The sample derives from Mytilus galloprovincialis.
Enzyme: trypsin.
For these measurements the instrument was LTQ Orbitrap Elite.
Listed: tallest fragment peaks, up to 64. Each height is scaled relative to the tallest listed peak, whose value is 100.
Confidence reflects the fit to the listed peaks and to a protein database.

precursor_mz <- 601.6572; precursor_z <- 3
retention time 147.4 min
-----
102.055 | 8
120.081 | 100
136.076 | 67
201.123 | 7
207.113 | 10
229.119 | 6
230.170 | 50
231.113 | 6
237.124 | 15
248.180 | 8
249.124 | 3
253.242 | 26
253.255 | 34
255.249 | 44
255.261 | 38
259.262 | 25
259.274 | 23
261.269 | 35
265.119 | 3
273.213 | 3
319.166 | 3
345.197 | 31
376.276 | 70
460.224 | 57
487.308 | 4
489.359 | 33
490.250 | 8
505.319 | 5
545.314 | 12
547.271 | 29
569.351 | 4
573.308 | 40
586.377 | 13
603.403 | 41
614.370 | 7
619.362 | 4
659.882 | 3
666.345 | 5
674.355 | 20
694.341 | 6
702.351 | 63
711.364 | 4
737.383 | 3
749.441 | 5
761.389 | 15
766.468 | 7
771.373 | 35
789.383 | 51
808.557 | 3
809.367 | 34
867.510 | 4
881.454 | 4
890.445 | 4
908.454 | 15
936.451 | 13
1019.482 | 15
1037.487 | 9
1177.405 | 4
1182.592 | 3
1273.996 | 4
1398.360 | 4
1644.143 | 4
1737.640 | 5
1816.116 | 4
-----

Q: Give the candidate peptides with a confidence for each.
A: [TMT6plex]-N[Deamidated]DLESFTYNLK[TMT6plex]
Certainty: 0.99

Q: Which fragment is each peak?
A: 120.081 immonium F, 376.276 y1, 136.076 immonium Y, 702.351 b4, 460.224 b2, 789.383 b5, 230.170 intact tag, 603.403 y3, 573.308 b3, 771.373 b5-H2O, 489.359 y2, 345.197 b1, 674.355 a4, 1019.482 b7-H2O, 761.389 a5, 237.124 internal-TY-CO, 908.454 a6, 586.377 y3-NH3, 936.451 b6, 545.314 a3, 102.055 immonium E, 201.123 internal-DL-CO, 766.468 y4, 231.113 internal-FT-H2O, 229.119 internal-DL, 749.441 y4-NH3, 867.510 y5, 249.124 internal-FT, 265.119 internal-TY

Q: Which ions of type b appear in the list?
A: b1, b2, b3, b4, b5 and b6.

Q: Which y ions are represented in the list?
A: y1, y2, y3, y4 and y5.